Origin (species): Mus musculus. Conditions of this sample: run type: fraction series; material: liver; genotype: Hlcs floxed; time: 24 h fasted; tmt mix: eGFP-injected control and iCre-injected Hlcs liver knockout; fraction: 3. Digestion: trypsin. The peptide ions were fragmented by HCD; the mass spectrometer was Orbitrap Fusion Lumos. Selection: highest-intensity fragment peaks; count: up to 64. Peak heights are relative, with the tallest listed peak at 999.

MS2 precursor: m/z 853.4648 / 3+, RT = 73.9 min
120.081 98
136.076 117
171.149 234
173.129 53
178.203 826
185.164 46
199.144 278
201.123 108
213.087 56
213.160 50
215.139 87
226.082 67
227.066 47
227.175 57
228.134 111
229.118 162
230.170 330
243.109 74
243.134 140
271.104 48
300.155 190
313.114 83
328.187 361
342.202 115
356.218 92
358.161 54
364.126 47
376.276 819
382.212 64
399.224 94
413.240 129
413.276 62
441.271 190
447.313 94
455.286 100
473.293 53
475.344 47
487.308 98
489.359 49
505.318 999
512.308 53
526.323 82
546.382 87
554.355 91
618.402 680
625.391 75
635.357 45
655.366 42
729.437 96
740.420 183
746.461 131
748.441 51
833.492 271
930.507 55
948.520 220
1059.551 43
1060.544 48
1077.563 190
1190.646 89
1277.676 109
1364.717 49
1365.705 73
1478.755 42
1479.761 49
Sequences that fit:
- VVELLADIVQNSSLEDSQIEK(+229.16), 0.99
Modifications: a TMT 6/10/11-plex tag on K21 | Elemental formula: C108[13C]4H189N26[15N]O40 | Calculated monoisotopic mass: 2557.3690 Da | Bonds covered: 17 of 20 | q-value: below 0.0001 | Species: Mus musculus
Fragment ions:
- 171.15: a2
- 173.13: int SL-CO
- 185.16: int IV-CO
- 199.14: b2
- 201.12: int SL
- 213.16: int IV
- 215.14: int EL-CO
- 227.18: int LL
- 228.13: int VQ
- 229.12: int VE
- 230.17: cleaved tag
- 243.11: int QN
- 243.13: int EL
- 300.16: int LAD
- 328.19: b3
- 342.20: int VEL
- 356.22: int ELL
- 358.16: int LED
- 376.28: y1
- 399.22: int ADIV
- 413.24: int LLAD
- 413.28: a4
- 441.27: b4
- 455.29: int VELL
- 487.31: y2-H2O
- 505.32: y2
- 554.36: b5
- 618.40: y3
- 625.39: b6
- 729.44: y4-NH3
- 740.42: b7
- 746.46: y4
- 833.49: y5
- 930.51: y6-H2O
- 948.52: y6
- 1059.55: y17++
- 1060.54: y7-NH3
- 1077.56: y7
- 1190.65: y8
- 1277.68: y9
- 1364.72: y10
- 1478.76: y11
- 1479.76: y11 isotope